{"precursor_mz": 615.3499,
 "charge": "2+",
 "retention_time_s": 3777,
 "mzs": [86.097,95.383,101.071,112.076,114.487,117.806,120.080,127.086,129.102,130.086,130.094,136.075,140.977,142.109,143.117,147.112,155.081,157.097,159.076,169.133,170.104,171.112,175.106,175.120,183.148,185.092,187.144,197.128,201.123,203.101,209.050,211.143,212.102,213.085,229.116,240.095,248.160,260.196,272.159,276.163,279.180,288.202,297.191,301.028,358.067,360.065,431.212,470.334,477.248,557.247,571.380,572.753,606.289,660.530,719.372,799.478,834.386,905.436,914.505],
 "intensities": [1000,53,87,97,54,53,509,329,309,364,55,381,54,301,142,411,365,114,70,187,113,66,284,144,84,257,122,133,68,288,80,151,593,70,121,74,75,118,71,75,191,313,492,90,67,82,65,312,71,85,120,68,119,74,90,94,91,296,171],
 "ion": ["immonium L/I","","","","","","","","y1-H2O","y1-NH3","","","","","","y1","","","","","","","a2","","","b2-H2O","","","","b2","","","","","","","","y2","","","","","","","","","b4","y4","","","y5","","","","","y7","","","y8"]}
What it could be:
1) TTLDIDTPILK - secure, 99%
Mass error: -5.1 ppm
Explained intensity: 35%
Source protein: Uncharacterized protein (NITMOv2_3206, A0A0K2GF68)
Residues: 4-14
Organism: Nitrospira moscoviensis
Stretches of unproven order: I5-D6, P8-I9
Further peaks fit a co-eluting peptide: GPGIADIEQAMK, charge 2, m/z 615.31; its peaks: b2 155.081, b3 212.102, y4 477.248, y5 606.289, y6 719.372, y8 905.436

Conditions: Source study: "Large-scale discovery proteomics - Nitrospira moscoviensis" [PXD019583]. The sample was obtained from Nitrospira moscoviensis. Recorded for this sample: run type: fraction series; strain: M-1; genome: NZ_CP011801.1; material: cells; medium: NOB mineral salts medium with nitrite; setting: membrane bioreactor, steady state; extract: soluble protein fraction, high pH reversed-phase fractionated; fraction: high pH fraction 3. The digesting enzyme was trypsin. Note that the instrument was Q Exactive.